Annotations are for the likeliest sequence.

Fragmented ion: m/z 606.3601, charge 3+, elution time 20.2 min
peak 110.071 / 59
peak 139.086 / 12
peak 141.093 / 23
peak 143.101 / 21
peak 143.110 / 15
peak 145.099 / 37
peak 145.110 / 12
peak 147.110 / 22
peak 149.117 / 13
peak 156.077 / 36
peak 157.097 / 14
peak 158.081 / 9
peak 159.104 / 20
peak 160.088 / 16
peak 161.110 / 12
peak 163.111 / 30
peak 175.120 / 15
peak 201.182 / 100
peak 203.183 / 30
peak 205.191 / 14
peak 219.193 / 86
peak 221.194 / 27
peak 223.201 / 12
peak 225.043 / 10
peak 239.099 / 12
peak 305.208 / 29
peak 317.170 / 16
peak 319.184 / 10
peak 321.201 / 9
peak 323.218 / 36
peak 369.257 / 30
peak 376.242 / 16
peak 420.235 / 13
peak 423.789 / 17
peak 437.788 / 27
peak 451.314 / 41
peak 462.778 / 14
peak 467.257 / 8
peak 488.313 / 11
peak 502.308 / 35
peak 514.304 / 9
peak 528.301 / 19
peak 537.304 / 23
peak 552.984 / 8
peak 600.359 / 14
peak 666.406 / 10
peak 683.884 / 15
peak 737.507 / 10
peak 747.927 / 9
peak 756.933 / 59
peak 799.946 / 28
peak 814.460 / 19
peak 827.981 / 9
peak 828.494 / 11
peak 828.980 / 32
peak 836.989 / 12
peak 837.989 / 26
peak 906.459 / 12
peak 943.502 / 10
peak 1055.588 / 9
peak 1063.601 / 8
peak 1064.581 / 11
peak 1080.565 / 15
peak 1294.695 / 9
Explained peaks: 451.314 y1+, 814.460 y4+, 943.502 y5+, 1080.565 y6+, 737.507 b1+, 369.257 b1++, 437.788 b2++, 502.308 b3++, 683.884 b6++, 537.304 b4-NH3++, 600.359 parent-H2O+++, 110.071 imm. H
Likeliest peptide: [+304.2054]-K[+304.2054]HESFEK[+304.2054]
Confidence: 90%
Explained intensity: 22%
Cleavages seen: 4 of 6
Neutral mass: 1816.058 Da
Residues whose order the peaks leave open: S4-E6

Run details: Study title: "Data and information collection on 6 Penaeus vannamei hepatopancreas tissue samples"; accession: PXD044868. The sample under study is from Penaeus vannamei. Sample details: material: hepatopancreas; treatment: white spot syndrome virus infection; time: 12 h post infection. Proteins were cut into peptides with trypsin. The measurements were made on Q Exactive HF.